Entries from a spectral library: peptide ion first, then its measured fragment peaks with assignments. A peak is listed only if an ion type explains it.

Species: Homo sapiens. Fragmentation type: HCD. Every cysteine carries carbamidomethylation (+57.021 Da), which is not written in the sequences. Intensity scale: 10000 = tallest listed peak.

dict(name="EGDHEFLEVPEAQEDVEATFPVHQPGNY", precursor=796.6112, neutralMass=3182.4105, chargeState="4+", mzs=[110.072,120.081,136.076,155.082,182.082,199.108,227.102,229.118,266.125,269.125,296.125,298.139,334.188,373.135,415.182,421.147,426.201,450.199,456.222,462.246,479.203,550.190,555.242,568.202,578.260,670.268,687.276,697.256,715.272,810.335,828.355,894.417,911.437,939.385,957.395,1028.465,1038.458,1055.973,1056.466,1064.487,1230.603], intensities=[1239,5210,3191,400,1224,823,2413,364,1879,369,331,1709,598,385,267,429,1821,2815,1171,4426,1345,994,1315,1539,968,3381,309,1327,2101,1192,2634,1047,7358,2440,10000,837,1498,635,8765,1031,333], label=["Imm-H","Imm-F","Imm-Y","int PG","y1+","int PE-CO","int PE","int EV","int HQ","int PGN","y2+","int PEA","int PVH","int QED","int DVEA","b4-H2O+","int PEAQ","y4+","y8++","int PVHQ","b8++","b5-H2O+","int PEAQE","b5+","y5+","int PEAQED","a6+","b6-H2O+","b6+","b7-H2O+","b7+","y8-NH3+","y8+","b8-H2O+","b8+","a9+","b9-H2O+","y19-NH3++","b9+","y19++","y11+"])
Probability: 99%

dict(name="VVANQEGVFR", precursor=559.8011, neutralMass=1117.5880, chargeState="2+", mzs=[158.092,171.149,175.119,186.087,199.144,240.097,243.108,258.108,270.180,314.143,322.187,359.186,368.191,425.214,452.220,478.277,607.318,735.378,779.406,832.386,849.420,903.431,920.457,1002.496,1019.524], intensities=[194,4414,808,337,2617,198,258,232,438,201,643,204,194,248,216,2032,1766,1471,230,464,2822,1116,10000,190,764], label=["y1-NH3+","a2+","y1+","int AN","b2+","int QE-H2O","int NQ","int QE","b3+","int ANQ","y2+","y6-H2O++","y6++","y7++","y8-NH3++","y4+","y5+","y6+","b8-H2O+","y7-NH3+","y7+","y8-NH3+","y8+","y9-NH3+","y9+"])
Probability: 99%